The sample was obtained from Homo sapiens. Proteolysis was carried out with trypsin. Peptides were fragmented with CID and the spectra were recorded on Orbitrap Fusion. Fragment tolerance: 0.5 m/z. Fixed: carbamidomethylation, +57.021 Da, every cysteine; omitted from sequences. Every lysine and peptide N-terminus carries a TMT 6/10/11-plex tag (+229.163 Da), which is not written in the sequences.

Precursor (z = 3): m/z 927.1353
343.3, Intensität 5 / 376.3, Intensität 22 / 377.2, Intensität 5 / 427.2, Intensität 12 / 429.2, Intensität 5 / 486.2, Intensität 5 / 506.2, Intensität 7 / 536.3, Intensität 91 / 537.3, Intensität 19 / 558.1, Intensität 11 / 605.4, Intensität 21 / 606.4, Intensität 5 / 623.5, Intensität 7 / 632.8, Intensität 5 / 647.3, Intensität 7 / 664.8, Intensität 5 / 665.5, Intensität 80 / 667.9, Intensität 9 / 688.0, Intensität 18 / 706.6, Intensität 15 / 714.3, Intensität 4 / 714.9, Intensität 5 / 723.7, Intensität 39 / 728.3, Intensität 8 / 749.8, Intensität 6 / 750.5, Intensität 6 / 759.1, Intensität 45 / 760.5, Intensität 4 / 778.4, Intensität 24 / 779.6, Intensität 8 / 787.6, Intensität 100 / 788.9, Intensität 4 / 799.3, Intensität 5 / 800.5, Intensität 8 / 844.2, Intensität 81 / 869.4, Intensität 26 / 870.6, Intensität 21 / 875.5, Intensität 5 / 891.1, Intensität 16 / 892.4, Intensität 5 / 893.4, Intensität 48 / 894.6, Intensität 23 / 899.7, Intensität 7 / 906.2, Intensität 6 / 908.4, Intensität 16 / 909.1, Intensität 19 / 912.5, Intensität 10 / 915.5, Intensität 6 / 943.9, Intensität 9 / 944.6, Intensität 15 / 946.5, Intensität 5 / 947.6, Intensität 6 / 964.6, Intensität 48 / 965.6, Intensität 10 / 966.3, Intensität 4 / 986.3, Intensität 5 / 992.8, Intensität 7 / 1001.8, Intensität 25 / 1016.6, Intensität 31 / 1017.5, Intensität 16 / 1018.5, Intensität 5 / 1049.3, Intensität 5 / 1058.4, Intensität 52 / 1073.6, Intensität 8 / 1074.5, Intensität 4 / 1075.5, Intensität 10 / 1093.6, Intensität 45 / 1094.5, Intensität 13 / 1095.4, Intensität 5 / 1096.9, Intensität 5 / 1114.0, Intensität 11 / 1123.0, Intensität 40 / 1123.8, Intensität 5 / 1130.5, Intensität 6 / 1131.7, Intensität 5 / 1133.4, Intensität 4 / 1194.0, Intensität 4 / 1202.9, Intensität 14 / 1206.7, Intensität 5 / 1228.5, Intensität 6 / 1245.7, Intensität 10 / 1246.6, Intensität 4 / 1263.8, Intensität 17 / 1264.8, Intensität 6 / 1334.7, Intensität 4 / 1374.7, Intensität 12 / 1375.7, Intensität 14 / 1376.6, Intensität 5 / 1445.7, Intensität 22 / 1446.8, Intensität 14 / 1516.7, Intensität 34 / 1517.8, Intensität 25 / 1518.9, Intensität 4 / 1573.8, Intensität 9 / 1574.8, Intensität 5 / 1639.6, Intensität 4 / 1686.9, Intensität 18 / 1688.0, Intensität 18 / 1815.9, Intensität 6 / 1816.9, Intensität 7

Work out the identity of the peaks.
| m/z | ion |
|---|---|
| 343.3 | b1+ |
| 376.3 | y1+ |
| 377.2 | y1+ 13C |
| 506.2 | b2+ |
| 536.3 | y2+ |
| 537.3 | y2+ 13C |
| 605.4 | b3+ |
| 606.4 | b3+ 13C |
| 647.3 | y3-H2O+ |
| 665.5 | y3+ |
| 667.9 | y10++ |
| 688.0 | b10++ |
| 723.7 | b11++ |
| 749.8 | b12-H2O++ |
| 759.1 | b12++ |
| 760.5 | y4-H2O+ |
| 778.4 | y4+ |
| 779.6 | y4+ 13C |
| 787.6 | b13++ |
| 844.2 | b14++ |
| 869.4 | b5+ |
| 875.5 | y5-H2O+ |
| 893.4 | y5+ |
| 894.6 | y5+ 13C |
| 908.4 | b15++ |
| 943.9 | b16++ |
| 946.5 | y6-H2O+ |
| 964.6 | y6+ |
| 965.6 | y6+ 13C |
| 1001.8 | b17++ |
| 1016.6 | b6+ |
| 1017.5 | b6+ 13C |
| 1058.4 | b18++ |
| 1073.6 | b7+ |
| 1074.5 | b7+ 13C |
| 1075.5 | y7-H2O+ |
| 1093.6 | y7+ |
| 1094.5 | y7+ 13C |
| 1114.0 | b19-H2O++ or b19-NH3++ |
| 1123.0 | b19++ |
| 1130.5 | b8+ |
| 1202.9 | b20++ |
| 1206.7 | y8+ |
| 1245.7 | b9+ |
| 1263.8 | y9+ |
| 1264.8 | y9+ 13C |
| 1334.7 | y10+ |
| 1374.7 | b10+ |
| 1445.7 | b11+ |
| 1446.8 | b11+ 13C |
| 1516.7 | b12+ |
| 1517.8 | b12+ 13C |
| 1573.8 | b13+ |
| 1574.8 | b13+ 13C |
| 1686.9 | b14+ |
| 1688.0 | b14+ 13C |
| 1815.9 | b15+ |
| 1816.9 | b15+ 13C |

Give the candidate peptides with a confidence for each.
LYVTYFGGDEAAGLEADLECK 0.99